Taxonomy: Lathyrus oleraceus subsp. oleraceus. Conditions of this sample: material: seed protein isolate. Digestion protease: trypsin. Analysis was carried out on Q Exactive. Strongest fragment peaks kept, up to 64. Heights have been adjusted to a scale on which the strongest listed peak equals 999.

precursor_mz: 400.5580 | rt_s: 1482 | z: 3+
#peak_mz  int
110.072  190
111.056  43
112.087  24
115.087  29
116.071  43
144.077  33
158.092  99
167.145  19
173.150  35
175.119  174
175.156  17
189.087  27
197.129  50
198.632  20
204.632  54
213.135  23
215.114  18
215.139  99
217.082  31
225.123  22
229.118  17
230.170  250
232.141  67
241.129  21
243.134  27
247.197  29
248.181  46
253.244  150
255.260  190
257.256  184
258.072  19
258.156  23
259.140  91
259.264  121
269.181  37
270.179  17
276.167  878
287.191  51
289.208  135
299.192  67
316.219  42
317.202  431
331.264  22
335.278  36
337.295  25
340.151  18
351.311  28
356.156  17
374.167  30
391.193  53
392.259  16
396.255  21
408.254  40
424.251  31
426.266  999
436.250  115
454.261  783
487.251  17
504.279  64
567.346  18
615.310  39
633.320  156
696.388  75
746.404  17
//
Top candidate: (+229.16)-SHIEIDTR
ID confidence: near certain, 99%
Modified residues: a TMT 6/10/11-plex tag on the N-terminus
Monoisotopic mass: 1198.6509 Da
Bond coverage: 7 of 7
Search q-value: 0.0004
Neutral mass: 1198.652 Da
Order taken from the database: none
What each peak is:
110.072  imm(H)
112.087  imm(R-NH3)
158.092  y1-NH3
175.119  y1
189.087  internal-DT-CO
215.139  internal-IE-CO
217.082  internal-DT
225.123  internal-IE-H2O
229.118  internal-ID
230.170  cleaved tag
243.134  internal-IE
258.156  y2-H2O
259.140  y2-NH3
276.167  y2
289.208  a1
317.202  b1
374.167  y3-NH3
391.193  y3
426.266  a2
436.250  b2-H2O
454.261  b2
487.251  y4-NH3
504.279  y4
567.346  b3
615.310  y5-H2O
633.320  y5
696.388  b4
746.404  y6